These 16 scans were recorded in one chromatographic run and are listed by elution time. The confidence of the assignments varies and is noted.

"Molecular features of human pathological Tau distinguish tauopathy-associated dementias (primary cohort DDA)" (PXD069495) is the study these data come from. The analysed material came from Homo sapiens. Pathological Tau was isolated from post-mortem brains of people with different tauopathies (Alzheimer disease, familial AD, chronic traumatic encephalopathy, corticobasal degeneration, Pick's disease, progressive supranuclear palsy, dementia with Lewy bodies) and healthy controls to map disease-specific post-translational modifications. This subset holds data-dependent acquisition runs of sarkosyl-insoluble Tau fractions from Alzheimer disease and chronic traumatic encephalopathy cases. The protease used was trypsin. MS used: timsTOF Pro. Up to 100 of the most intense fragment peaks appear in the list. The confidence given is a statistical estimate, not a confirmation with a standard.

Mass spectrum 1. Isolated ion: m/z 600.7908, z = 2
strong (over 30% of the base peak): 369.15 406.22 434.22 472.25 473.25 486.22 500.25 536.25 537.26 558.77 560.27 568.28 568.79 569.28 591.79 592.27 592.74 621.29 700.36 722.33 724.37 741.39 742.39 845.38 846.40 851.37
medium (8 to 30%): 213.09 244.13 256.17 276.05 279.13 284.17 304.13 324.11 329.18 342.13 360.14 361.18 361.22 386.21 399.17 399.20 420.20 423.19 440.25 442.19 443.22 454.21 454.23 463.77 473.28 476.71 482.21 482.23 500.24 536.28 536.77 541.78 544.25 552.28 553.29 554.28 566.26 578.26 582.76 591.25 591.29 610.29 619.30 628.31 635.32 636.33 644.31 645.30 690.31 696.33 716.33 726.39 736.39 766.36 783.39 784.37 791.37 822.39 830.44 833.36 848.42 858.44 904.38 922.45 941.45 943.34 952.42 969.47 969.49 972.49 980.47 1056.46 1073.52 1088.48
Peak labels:
284.17 → y2+ +HK
399.20 → y3+ +D
500.25 → y4+ +T
628.31 → y5+ +Q
741.39 → y6+ +L
969.49 → y8+ +EV
360.14 → b3+ +ETE
700.36 → b6+ +VLQ
482.23 → y4-H2O+
610.29 → y5-H2O+
724.37 → y6-NH3+
213.09 → b2-H2O+
342.13 → b3-H2O+
554.28 → b5-H2O+
783.39 → b7-H2O+
784.37 → b7-NH3+
591.29 → p-H2O++
591.79 → p-NH3++
Rank 1: ETEVLQTDHK isolated at M+1 (0.55)
Neutral mass: 1199.567 Da (M+1 peak)

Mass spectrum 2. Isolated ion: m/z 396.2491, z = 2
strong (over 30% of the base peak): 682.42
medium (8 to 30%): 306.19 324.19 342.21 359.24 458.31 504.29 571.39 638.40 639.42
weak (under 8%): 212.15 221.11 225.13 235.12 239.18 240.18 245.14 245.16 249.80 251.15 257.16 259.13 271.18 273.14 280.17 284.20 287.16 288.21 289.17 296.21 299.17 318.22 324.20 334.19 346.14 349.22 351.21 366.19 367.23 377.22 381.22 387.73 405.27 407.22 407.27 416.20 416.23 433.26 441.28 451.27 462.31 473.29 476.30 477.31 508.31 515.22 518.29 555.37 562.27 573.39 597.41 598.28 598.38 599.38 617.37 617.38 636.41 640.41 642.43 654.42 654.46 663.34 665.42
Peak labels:
288.21 → y2+ +LR
359.24 → y3+ +A
458.31 → y4+ +V
571.39 → y5+ +L
654.42 → y6+ +T[Dehydrated]
221.11 → b2+ +HT[Dehydrated]
334.19 → b3+ +L
433.26 → b4+ +V
504.29 → b5+ +A
617.38 → b6+ +L
271.18 → y2-NH3+
342.21 → y3-NH3+
441.28 → y4-NH3+
636.41 → y6-H2O+
306.19 → a3+
405.27 → a4+
476.30 → a5+
387.73 → p-NH3++
284.20 → internal LVA
Rank 1: HT[Dehydrated]LVALR (0.90)
Molecular formula: C36H62N12O8 | Bond coverage: 6 of 6 | Neutral mass: 790.484 Da | Order taken from the database: none

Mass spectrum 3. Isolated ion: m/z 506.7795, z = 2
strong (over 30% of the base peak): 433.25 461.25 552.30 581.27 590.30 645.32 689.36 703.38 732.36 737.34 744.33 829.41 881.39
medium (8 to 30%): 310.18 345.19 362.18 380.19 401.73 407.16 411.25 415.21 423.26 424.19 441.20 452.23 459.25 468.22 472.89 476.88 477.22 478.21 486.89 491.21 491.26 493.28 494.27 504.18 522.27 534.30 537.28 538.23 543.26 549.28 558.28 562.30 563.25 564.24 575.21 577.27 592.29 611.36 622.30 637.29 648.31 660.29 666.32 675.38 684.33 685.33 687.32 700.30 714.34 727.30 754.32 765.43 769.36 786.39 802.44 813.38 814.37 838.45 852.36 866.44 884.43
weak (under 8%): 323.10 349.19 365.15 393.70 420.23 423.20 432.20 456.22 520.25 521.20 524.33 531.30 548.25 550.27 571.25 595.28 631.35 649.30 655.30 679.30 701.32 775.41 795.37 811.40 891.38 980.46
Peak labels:
310.18 → y2+ +YK
423.26 → y3+ +L
552.30 → y4+ +E
689.36 → y5+ +H
345.19 → y5++
401.73 → y6++ +L
461.25 → b4+
590.30 → b5+ +E
703.38 → b6+ +L
866.44 → b7+ +Y
534.30 → y4-H2O+
433.25 → a4+
562.30 → a5+
675.38 → a6+
838.45 → a7+
362.18 → internal LHE-H2O
380.19 → internal LHE
493.28 → internal LHEL
543.26 → internal HELY
Rank 1: [Glu->pyro-Glu]-EVLHELYK (0.60)
Neutral mass: 1011.544 Da

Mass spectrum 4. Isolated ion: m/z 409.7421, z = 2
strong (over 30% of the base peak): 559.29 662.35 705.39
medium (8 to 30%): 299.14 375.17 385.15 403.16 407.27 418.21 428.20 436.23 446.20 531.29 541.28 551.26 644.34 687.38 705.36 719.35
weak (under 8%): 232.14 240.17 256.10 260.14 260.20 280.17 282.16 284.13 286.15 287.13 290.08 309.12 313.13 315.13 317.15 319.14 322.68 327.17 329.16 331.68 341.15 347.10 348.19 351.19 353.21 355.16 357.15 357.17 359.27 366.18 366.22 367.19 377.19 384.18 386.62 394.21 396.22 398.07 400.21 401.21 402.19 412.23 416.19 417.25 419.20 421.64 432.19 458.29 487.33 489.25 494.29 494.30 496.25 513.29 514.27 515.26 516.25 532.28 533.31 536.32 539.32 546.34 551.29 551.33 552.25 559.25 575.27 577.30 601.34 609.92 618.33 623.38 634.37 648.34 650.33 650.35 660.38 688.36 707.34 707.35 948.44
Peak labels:
260.20 → y2+ +LK
407.27 → y3+ +F
494.30 → y4+ +S
551.33 → y5+ +G
634.37 → y6+ +T[Dehydrated]
705.39 → y7+ +A
353.21 → y7++
412.23 → b5+
559.29 → b6+ +F
533.31 → y5-H2O+
687.38 → y7-H2O+
688.36 → y7-NH3+
394.21 → b5-H2O+
541.28 → b6-H2O+
240.17 → a3+
299.14 → internal AT[Dehydrated]GS
375.17 → internal T[Dehydrated]GSF
Rank 1: IAT[Dehydrated]GSFLK (0.85)
Molecular formula: C39H63N9O10 | Bond coverage: 6 of 7 | Neutral mass: 817.470 Da | Order taken from the database: L7-K8

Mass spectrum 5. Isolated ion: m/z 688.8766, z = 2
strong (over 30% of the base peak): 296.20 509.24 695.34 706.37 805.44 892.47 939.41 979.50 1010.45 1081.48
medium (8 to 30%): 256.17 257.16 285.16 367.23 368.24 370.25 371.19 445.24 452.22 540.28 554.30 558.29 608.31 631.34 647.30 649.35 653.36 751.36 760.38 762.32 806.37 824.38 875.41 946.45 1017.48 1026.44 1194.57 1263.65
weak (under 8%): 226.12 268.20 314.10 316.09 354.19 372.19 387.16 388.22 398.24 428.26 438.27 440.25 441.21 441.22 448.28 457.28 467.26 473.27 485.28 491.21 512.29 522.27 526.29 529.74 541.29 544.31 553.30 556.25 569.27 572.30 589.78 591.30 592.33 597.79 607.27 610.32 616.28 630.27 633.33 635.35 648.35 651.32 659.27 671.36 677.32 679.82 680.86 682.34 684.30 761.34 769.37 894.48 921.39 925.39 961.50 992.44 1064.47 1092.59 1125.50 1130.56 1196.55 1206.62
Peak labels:
448.28 → y4+
592.33 → y6+ +GS
649.35 → y7+ +G
706.37 → y8+ +G
805.44 → y9+ +V
892.47 → y10+ +S
979.50 → y11+ +S
1092.59 → y12+ +L
1206.62 → y14+ +GG
1263.65 → y15+ +G
285.16 → b4+
398.24 → b5+ +L
485.28 → b6+ +S
572.30 → b7+ +S
671.36 → b8+ +V
631.34 → y7-H2O+
961.50 → y11-H2O+
467.26 → b6-H2O+
554.30 → b7-H2O+
653.36 → b8-H2O+
257.16 → a4+
457.28 → a6+
544.31 → a7+
Rank 1: IGGGLSSVGGGSSTIK (0.99)
Molecular formula: C57H101N17O22 | Bond coverage: 10 of 15 | Neutral mass: 1375.739 Da | Order taken from the database: G11-S12, S13-K16

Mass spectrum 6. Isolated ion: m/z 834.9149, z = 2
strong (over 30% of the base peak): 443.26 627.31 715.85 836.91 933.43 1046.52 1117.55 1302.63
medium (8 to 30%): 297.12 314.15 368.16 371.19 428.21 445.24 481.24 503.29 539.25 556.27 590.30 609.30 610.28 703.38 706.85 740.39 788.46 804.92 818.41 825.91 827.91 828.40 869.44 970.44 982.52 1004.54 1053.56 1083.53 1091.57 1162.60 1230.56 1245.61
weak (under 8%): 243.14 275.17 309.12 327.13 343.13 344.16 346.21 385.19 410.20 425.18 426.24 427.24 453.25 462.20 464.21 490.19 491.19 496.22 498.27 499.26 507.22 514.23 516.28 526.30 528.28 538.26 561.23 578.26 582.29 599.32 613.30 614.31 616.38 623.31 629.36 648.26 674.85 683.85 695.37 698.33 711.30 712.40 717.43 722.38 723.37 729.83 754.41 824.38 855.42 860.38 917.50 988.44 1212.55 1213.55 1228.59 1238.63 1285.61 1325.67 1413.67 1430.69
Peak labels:
503.29 → y4+
616.38 → y5+ +I
717.43 → y6+ +T
788.46 → y7+ +A
917.50 → y8+ +E
1004.54 → y9+ +S
1091.57 → y10+ +S
1162.60 → y11+ +A
1325.67 → y12+ +Y
344.16 → b3+ +QSQ
507.22 → b4+ +Y
578.26 → b5+ +A
327.13 → b3-NH3+
490.19 → b4-NH3+
561.23 → b5-NH3+
648.26 → b6-NH3+
825.91 → p-H2O++
Rank 1: QSQYASSEATISQLR (0.90)
Molecular formula: C69H113N21O27 | Bond coverage: 9 of 14 | Neutral mass: 1667.815 Da | Order taken from the database: Q1-Q3, S12-R15

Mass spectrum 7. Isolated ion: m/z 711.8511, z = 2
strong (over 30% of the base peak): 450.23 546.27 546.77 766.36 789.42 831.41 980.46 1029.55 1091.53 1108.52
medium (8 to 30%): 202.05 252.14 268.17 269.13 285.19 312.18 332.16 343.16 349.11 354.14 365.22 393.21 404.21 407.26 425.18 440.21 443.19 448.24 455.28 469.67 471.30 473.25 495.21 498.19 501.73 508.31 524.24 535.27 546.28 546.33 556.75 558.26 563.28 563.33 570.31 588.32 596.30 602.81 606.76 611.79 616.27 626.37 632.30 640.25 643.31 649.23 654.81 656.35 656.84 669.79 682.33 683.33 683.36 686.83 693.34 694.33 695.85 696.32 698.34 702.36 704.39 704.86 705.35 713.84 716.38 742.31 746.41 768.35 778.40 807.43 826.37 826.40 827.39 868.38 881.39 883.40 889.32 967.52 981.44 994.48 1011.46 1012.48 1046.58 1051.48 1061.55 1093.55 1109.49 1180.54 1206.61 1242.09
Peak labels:
448.24 → y3+ +VC[Propionamide]R
535.27 → y4+ +S
682.33 → y5+ +F
826.40 → y7+ +GS
1011.46 → y9+ +GQ
596.30 → b6+
393.21 → b4-H2O+
450.23 → b5-H2O+
Rank 1: EPALGQGSFSVC[Propionamide]R isolated at M+1 (0.65)
Neutral mass: 1421.688 Da (M+1 peak)

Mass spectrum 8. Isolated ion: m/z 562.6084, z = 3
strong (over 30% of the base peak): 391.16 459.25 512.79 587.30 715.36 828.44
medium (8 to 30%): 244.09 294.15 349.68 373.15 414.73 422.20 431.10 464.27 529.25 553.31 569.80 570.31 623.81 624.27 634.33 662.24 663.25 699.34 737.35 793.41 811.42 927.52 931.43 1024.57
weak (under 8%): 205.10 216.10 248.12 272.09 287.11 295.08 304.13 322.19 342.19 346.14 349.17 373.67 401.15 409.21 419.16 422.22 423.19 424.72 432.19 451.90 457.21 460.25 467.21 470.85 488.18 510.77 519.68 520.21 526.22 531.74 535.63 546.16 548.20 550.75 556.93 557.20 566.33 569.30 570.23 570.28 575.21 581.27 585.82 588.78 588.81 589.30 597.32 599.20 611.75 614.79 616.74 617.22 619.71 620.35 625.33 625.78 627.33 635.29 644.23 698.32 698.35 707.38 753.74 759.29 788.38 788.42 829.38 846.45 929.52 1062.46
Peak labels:
459.25 → y3+ +HFR
587.30 → y4+ +Q
715.36 → y5+ +Q
828.44 → y6+ +L
414.73 → y6++
927.52 → y7+ +V
464.27 → y7++
1024.57 → y8+ +P
512.79 → y8++
569.80 → y9++ +N
634.33 → y10++ +E
272.09 → b3+ +S[Dehydrated]DS
419.16 → b4+ +F
548.20 → b5+ +E
662.24 → b6+ +N
759.29 → b7+ +P
570.28 → y4-NH3+
698.35 → y5-NH3+
349.68 → y5-NH3++
811.42 → y6-NH3+
625.33 → y10-H2O++
401.15 → b4-H2O+
644.23 → b6-H2O+
244.09 → a3+
391.16 → a4+
556.93 → p-NH3+++
566.33 → internal PVLQQ
Rank 1: S[Dehydrated]DSFENPVLQQHFR (0.30); SDS[Dehydrated]FENPVLQQHFR (0.30); SD[Dehydrated]SFENPVLQQHFR (0.25)
Neutral mass: 1684.803 Da

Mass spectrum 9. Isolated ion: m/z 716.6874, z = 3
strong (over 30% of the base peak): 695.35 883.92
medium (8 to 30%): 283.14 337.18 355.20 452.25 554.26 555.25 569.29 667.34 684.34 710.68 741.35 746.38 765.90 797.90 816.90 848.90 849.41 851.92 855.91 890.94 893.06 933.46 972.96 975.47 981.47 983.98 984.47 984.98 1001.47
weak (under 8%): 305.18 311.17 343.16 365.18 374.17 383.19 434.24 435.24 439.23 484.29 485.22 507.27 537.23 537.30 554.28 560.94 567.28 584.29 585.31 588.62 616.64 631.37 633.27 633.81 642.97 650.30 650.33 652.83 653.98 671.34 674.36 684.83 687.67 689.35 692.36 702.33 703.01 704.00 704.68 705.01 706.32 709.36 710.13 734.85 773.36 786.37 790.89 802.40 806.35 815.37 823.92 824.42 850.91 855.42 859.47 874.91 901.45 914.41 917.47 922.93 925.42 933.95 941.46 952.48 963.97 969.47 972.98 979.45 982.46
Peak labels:
305.18 → y3+ +TGK
452.25 → y4+ +F
567.28 → y5+ +D
981.47 → y9+
569.29 → y10++ +R
633.81 → y11++ +E
684.34 → y12++ +T
741.35 → y13++ +N
797.90 → y14++ +I
855.42 → y15++ +D
883.92 → y16++ +G
933.46 → y17++ +V
283.14 → b3+ +QAT[Dehydrated]
439.23 → b5+ +VG
554.26 → b6+ +D
667.34 → b7+ +I
584.29 → b11++
734.85 → b14++ +PGM[Oxidation]
848.90 → b16++ +LD
972.96 → b18++ +FT
1001.47 → b19++ +G
434.24 → y4-H2O+
917.47 → y9-CH4SO+
709.36 → y13-CH4SO++
765.90 → y14-CH4SO++
851.92 → y16-CH4SO++
874.91 → y16-H2O++
901.45 → y17-CH4SO++
365.18 → b4-NH3+
537.23 → b6-NH3+
650.30 → b7-NH3+
963.97 → b18-H2O++
695.35 → p-CH4SO+++
710.68 → p-H2O+++
311.17 → internal AT[Dehydrated]VG
Rank 1: QAT[Dehydrated]VGDINTERPGM[Oxidation]LDFTGK (0.40); QAT[Dehydrated]VGDINTERP[Oxidation]GMLDFTGK (0.35)
Neutral mass: 2147.040 Da

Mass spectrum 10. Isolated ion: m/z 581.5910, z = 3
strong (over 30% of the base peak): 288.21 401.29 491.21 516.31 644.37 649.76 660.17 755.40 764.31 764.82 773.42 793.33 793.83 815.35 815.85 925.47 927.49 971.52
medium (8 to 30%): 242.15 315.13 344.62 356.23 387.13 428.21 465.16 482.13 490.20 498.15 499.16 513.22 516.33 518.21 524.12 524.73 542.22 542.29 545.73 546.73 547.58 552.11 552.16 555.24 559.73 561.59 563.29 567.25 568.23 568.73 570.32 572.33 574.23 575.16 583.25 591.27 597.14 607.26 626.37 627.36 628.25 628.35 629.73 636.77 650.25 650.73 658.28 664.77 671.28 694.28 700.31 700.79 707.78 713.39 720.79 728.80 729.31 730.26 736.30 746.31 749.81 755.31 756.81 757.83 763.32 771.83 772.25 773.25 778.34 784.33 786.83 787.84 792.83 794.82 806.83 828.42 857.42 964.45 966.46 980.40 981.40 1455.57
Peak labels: none
Rank 1: no peptide assigned
Neutral mass: 1741.751 Da

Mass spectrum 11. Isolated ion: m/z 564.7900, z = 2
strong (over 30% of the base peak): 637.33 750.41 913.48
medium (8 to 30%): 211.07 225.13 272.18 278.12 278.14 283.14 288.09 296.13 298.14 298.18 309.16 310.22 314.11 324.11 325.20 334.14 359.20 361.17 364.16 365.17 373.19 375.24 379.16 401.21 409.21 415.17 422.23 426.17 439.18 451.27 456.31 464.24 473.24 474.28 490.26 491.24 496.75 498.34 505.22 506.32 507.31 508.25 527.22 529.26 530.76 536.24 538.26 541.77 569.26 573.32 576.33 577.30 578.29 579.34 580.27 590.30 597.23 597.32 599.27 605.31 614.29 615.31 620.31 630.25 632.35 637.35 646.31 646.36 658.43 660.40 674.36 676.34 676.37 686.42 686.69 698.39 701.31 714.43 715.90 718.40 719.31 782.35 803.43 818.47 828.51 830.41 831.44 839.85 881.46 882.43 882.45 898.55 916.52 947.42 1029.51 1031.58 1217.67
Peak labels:
375.24 → y3+ +SLR
490.26 → y4+ +D
637.33 → y5+ +F
750.41 → y6+ +I
913.48 → y7+ +Y
379.16 → b3+ +TNY
473.24 → y4-NH3+
620.31 → y5-NH3+
538.26 → internal NYIF
Rank 1: TNYIFDSLR (0.99)
Molecular formula: C51H77N13O16 | Bond coverage: 5 of 8 | Neutral mass: 1127.565 Da | Order taken from the database: T1-N2, S7-R9

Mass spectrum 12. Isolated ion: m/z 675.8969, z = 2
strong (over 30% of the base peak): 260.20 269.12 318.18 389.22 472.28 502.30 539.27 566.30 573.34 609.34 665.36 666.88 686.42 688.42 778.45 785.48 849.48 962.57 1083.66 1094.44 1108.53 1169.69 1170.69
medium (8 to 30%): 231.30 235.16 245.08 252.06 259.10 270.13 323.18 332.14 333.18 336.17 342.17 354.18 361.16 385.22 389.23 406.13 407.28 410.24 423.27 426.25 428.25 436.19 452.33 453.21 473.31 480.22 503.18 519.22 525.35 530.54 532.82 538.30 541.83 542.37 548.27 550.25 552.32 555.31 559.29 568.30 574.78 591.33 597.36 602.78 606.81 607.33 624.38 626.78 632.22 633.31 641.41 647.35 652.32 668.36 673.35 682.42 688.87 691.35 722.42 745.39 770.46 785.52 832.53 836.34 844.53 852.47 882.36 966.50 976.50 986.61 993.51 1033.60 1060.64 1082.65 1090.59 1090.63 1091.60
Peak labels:
318.18 → y3+ +GNK
389.22 → y4+ +A
502.30 → y5+ +L
573.34 → y6+ +A
686.42 → y7+ +I
785.48 → y8+ +V
1082.65 → y11+ +PSI
541.83 → y11++
269.12 → b3+ +QAS[Dehydrated]
453.21 → b5+ +PS
566.30 → b6+ +I
665.36 → b7+ +V
778.45 → b8+ +I
849.48 → b9+ +A
962.57 → b10+ +L
1033.60 → b11+ +A
1090.63 → b12+ +G
532.82 → y11-H2O++
436.19 → b5-NH3+
647.35 → b7-H2O+
666.88 → p-H2O++
1083.66 → y11+ M+1
Rank 1: QAS[Dehydrated]PSIVIALAGNK (0.60)
Neutral mass: 1349.779 Da

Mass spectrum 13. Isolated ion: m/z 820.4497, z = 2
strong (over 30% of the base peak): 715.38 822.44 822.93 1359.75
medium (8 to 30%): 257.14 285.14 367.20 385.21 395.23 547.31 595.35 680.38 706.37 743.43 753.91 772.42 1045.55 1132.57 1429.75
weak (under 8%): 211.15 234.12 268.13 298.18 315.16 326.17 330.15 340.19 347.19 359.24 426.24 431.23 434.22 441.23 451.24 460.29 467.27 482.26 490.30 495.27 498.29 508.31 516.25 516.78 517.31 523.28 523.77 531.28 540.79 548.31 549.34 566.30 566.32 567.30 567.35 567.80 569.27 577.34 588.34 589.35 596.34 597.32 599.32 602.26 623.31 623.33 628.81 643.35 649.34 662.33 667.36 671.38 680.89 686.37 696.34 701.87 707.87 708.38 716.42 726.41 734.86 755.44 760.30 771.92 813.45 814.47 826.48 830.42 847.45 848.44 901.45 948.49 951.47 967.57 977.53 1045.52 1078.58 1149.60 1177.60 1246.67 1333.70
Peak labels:
359.24 → y3+ +IAR
460.29 → y4+ +T
517.31 → y5+ +G
588.34 → y6+ +A
847.45 → y8+ +MQ
948.49 → y9+ +T
1045.55 → y10+ +P
523.28 → y10++
1132.57 → y11+ +S
623.33 → y12++ +L
1429.75 → y14+ +PS
715.38 → y14++
771.92 → y15++ +L
395.23 → b4+
508.31 → b5+ +L
595.35 → b6+ +S
830.42 → y8-NH3+
706.37 → y14-H2O++
490.30 → b5-H2O+
577.34 → b6-H2O+
567.35 → a6+
298.18 → internal LPS
385.21 → internal PSLS
482.26 → internal PSLSP
Rank 1: PLPSLSPTMQAGTIAR (0.99)
Molecular formula: C71H122N20O22S | Bond coverage: 11 of 15 | Neutral mass: 1638.885 Da | Order taken from the database: P3-S4, M9-Q10, I14-R16

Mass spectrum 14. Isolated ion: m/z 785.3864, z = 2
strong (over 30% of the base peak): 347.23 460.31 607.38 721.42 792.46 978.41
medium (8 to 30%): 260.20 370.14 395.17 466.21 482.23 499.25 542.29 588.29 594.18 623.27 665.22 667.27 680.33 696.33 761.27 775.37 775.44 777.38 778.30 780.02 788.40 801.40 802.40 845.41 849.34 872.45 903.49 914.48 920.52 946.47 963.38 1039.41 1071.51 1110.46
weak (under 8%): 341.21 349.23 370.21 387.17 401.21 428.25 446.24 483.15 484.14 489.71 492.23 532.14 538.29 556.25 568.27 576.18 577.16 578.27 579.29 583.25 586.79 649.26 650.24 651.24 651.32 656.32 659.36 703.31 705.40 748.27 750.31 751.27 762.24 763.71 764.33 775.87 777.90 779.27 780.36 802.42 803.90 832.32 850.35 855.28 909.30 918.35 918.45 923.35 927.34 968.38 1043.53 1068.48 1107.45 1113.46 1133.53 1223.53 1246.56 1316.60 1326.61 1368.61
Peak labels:
260.20 → y2+ +IK
347.23 → y3+ +S
460.31 → y4+ +I
607.38 → y5+ +F
721.42 → y6+ +N
792.46 → y7+ +A
920.52 → y8+ +Q
1071.51 → y9+ +C[Trioxidation]
370.21 → b4+
499.25 → b5+ +E
650.24 → b6+ +C[Trioxidation]
778.30 → b7+ +Q
849.34 → b8+ +A
963.38 → b9+ +N
1110.46 → b10+ +F
1223.53 → b11+ +I
775.44 → y7-NH3+
903.49 → y8-NH3+
1368.61 → y12-NH3+
482.23 → b5-NH3+
761.27 → b7-NH3+
832.32 → b8-NH3+
750.31 → a7+
446.24 → internal ANFI
Rank 1: AIANEC[Trioxidation]QANFISIK (0.90)
Molecular formula: C66H108N18O24S | Bond coverage: 9 of 13 | Neutral mass: 1568.758 Da | Order taken from the database: A1-N4, I13-K14

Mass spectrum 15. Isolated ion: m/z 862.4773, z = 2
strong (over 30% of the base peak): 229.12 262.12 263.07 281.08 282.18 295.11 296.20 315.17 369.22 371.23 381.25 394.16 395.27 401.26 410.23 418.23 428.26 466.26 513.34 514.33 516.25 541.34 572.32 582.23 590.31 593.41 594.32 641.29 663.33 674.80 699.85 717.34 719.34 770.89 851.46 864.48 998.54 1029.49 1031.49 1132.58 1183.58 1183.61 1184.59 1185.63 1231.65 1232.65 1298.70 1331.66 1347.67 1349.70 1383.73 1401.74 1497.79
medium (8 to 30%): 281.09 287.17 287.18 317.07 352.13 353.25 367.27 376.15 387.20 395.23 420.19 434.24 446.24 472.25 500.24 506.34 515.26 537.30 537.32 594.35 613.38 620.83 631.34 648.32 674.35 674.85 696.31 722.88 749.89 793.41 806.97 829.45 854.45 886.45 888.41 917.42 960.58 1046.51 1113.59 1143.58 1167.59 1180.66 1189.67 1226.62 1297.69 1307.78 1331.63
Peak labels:
395.23 → y3+ +TFK
466.26 → y4+ +A
537.30 → y5+ +A
851.46 → y8+ +TNV
998.54 → y9+ +F
1183.61 → y11+ +AN
1383.73 → y13+ +SI
1497.79 → y15+ +GG
428.26 → b5+
541.34 → b6+ +I
410.23 → b5-H2O+
594.35 → b7-H2O+
513.34 → a6+
Rank 1: IIGGSIANFTNVAATFK (0.90)
Molecular formula: C79H126N20O23 | Bond coverage: 9 of 16 | Neutral mass: 1722.940 Da | Order taken from the database: A7-N8, T10-V12, T15-K17

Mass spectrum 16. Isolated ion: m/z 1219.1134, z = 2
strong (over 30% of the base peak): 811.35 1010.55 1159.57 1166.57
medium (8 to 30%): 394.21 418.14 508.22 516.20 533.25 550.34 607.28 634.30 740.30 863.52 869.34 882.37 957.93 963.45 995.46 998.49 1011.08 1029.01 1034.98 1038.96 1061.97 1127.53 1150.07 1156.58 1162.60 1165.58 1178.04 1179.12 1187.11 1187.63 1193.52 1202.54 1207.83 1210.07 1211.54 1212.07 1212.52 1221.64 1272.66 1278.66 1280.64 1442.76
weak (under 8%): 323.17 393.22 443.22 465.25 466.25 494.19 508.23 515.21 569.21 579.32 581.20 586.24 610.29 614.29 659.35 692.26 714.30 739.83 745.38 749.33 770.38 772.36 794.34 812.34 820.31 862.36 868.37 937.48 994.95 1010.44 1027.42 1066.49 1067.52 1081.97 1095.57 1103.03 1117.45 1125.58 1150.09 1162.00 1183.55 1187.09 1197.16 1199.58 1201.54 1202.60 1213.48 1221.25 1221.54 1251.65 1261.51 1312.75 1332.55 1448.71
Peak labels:
533.25 → y4+
634.30 → y5+ +T
749.33 → y6+ +D
963.45 → y8+ +TL
1159.57 → y10+ +PV
1272.66 → y11+ +L
1442.76 → y13+ +AV
1010.55 → y20++
418.14 → b4+
740.30 → b8+
811.35 → b9+ +A
882.37 → b10+ +A
995.46 → b11+ +I
1066.49 → b12+ +A
1165.58 → b13+ +V
1278.66 → b14+ +L
1095.57 → y22-H2O++
1187.11 → p-CH4SO++
Rank 1: [Formyl]-NSGMPPGAAAIAVLPVTLDTPM[Oxidation]NR (0.80); [Formyl]-NSGMPPGAAAIAVLPVTLDTP[Oxidation]MNR (0.10)
Neutral mass: 2436.212 Da